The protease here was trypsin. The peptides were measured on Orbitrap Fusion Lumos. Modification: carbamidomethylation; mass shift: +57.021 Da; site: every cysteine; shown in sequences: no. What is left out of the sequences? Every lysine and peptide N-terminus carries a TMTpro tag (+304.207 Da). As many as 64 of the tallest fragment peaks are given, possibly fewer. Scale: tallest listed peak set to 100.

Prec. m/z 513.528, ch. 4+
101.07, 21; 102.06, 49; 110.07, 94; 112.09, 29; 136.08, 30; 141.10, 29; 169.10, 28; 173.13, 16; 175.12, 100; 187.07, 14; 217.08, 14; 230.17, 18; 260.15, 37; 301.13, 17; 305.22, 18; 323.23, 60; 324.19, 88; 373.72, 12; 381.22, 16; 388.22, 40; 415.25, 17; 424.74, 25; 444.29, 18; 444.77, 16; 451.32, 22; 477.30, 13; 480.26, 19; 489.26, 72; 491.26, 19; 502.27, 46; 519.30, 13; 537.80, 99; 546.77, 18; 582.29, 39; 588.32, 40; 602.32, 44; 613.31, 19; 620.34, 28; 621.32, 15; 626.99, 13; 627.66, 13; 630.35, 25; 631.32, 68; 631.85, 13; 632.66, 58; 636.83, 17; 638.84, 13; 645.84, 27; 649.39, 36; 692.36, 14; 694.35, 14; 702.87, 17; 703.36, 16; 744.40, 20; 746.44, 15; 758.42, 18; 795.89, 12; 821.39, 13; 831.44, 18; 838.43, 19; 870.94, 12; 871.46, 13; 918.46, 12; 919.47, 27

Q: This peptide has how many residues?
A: 15 residues in total.

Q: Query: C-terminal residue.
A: Arginine, i.e. R.

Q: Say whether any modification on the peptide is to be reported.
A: The answer is no.

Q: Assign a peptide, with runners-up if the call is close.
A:
1. RADQLADESLESTRR: very strong, 99%

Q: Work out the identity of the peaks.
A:
- 175.12: y1
- 537.80: b7(2+)
- 324.19: b3(2+)
- 489.26: y8(2+)
- 631.32: y5-NH3
- 102.06: Imm-E
- 502.27: y4-NH3
- 602.32: b8(2+)
- 388.22: b4(2+)
- 582.29: y10(2+)
- 260.15: y4(2+)
- 112.09: Imm-R-NH3
- 645.84: b9(2+)
- 630.35: b3-NH3
- 424.74: y7(2+)
- 101.07: Imm-Q
- 744.40: y6-NH3
- 480.26: y8-H2O(2+)
- 831.44: y7-NH3
- 546.77: y9(2+)
- 758.42: b4-NH3
- 305.22: whole tag
- 636.83: b9-H2O(2+)
- 702.87: y12(2+)
- 415.25: y3-NH3
- 381.22: y6(2+)
- 444.77: b5(2+)
- 217.08: internal ES
- 187.07: internal AD
- 694.35: y12-NH3(2+)
- 638.84: y11(2+)
- 519.30: y4
- 795.89: y14(2+)

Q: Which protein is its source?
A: Synaptosomal-associated protein 25 (Snap25, P60879), residues 17 to 31.

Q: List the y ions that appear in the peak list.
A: y1, y4, y6, y7, y8, y9, y10, y11, y12 and y14.

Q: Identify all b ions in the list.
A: b3, b4, b5, b7, b8 and b9.